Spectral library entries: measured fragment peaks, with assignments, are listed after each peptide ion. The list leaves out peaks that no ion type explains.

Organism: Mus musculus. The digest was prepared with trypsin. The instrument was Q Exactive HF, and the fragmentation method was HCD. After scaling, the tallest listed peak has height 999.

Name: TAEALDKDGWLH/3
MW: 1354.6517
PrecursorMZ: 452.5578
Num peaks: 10
145.097 958 a2
155.082 173 b2-H2O
156.077 999 y1
159.092 124 immonium W
173.092 460 b2
269.161 146 y2
359.135 73 internal-DGW
512.260 71 y4
627.289 89 y5
870.415 99 y7
Match probability: 98%